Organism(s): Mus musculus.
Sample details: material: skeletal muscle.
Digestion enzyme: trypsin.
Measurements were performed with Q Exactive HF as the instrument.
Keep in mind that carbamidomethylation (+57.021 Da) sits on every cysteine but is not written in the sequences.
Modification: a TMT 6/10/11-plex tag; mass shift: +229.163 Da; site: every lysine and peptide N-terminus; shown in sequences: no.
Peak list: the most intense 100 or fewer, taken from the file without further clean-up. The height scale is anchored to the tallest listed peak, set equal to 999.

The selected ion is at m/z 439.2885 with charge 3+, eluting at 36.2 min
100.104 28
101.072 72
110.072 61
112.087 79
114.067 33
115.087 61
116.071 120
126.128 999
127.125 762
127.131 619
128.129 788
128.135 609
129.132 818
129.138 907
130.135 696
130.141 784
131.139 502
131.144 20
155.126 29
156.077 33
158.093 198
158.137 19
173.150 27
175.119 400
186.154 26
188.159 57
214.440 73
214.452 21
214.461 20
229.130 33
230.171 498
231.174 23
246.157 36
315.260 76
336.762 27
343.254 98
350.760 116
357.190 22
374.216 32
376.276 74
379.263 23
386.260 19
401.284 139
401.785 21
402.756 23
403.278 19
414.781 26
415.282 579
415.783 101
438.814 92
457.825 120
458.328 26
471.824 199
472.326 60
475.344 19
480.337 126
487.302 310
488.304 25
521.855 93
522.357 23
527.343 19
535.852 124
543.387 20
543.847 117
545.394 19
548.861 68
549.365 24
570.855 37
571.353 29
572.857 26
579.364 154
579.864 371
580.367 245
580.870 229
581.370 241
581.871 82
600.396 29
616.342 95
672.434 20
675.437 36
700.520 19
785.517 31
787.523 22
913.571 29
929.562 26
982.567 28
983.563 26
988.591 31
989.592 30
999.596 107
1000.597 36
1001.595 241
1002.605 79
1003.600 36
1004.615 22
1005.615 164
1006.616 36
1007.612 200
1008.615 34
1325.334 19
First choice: IKELQAR (50%) / LKELQAR (50%)
Observed mass: 1314.844 Da
Marked peaks, assuming the first: 175.119: y1, 246.157: y2, 374.216: y3, 487.302: y4, 616.342: y5, 343.254: b1, 700.520: b2, 350.760: b2(2+), 415.282: b3(2+), 471.824: b4(2+), 535.852: b5(2+), 158.093: y1-17, 229.130: y2-17, 357.190: y3-17, 527.343: b5-17(2+), 315.260: a1, 600.396: int(KEL), 101.072: imm. Q, 112.087: imm. R-17, 230.171: whole tag, 126.128: reporter, 127.125: reporter, 127.131: reporter, 128.129: reporter, 128.135: reporter, 129.132: reporter, 129.138: reporter, 130.135: reporter, 130.141: reporter, 131.139: reporter, 131.144: reporter, 231.174: whole tag isotope, 415.783: b3(2+) isotope, 472.326: b4(2+) isotope, 488.304: y4 isotope